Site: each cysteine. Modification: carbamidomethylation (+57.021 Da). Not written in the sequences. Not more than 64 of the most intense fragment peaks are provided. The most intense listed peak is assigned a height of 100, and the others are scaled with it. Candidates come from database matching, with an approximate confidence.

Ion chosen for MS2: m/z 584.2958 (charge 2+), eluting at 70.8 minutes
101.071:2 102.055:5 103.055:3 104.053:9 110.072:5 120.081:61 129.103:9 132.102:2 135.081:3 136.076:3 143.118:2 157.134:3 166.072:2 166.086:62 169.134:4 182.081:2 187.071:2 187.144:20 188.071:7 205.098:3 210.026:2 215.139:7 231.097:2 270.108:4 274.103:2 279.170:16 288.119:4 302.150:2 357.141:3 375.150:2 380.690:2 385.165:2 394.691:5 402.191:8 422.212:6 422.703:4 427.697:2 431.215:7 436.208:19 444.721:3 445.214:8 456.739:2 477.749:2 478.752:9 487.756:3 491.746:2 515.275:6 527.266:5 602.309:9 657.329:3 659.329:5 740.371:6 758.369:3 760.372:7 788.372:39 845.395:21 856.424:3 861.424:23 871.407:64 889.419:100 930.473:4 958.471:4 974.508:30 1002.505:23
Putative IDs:
1. MNRISGETIF, secure, 98%
Monoisotopic mass: 1166.5754 Da
Source protein: Clathrin heavy chain 1 (CLTC, Q00610)
Protein positions: 295-304
Order not shown by the fragments: M1-R3
Fragment annotation:
101.071 2 unknown
102.055 5 imm(E)
103.055 3 unknown
104.053 9 imm(M)
110.072 5 unknown
120.081 61 imm(F)
129.103 9 unknown
132.102 2 unknown
135.081 3 unknown
136.076 3 unknown
143.118 2 unknown
157.134 3 unknown
166.072 2 unknown
166.086 62 y1
169.134 4 unknown
182.081 2 unknown
187.071 2 int(GE)
187.144 20 int(TI-CO)
188.071 7 unknown
205.098 3 unknown
210.026 2 unknown
215.139 7 int(TI)
231.097 2 int(ET)
270.108 4 int(GET-H2O)
274.103 2 int(SGE)
279.170 16 y2
288.119 4 int(GET)
302.150 2 unknown
357.141 3 unknown
375.150 2 int(SGET)
380.690 2 unknown
385.165 2 b3-NH3
394.691 5 b7++
402.191 8 b3
422.212 6 unknown
422.703 4 unknown
427.697 2 unknown
431.215 7 unknown
436.208 19 b8-H2O++
444.721 3 unknown
445.214 8 b8++
456.739 2 unknown
477.749 2 unknown
478.752 9 unknown
487.756 3 unknown
491.746 2 unknown
515.275 6 b4
527.266 5 unknown
602.309 9 b5
657.329 3 unknown
659.329 5 b6
740.371 6 unknown
758.369 3 unknown
760.372 7 a7
788.372 39 b7
845.395 21 unknown
856.424 3 unknown
861.424 23 a8
871.407 64 b8-H2O
889.419 100 b8
930.473 4 unknown
958.471 4 unknown
974.508 30 a9
1002.505 23 b9

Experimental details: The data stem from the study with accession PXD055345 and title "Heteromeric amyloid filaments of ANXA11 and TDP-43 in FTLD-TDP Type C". The sample is from Homo sapiens. Sarkosyl-insoluble filaments, HFIP disassembly, urea, reduction/alkylation, chymotrypsin digestion, STAGE-tip fractionation (5-60% MeCN), nanoLC C18, Q Exactive Plus, DDA top15. Recorded for this sample: material: prefrontal cortex, sarkosyl-insoluble filament extract; clinical group: FTLD-TDP type C; extract: sarkosyl-insoluble, chymotrypsin digest; fraction: 3. Proteolytic enzyme: chymotrypsin. Mass spectrometer: Q Exactive Plus. Fragmentation method: HCD.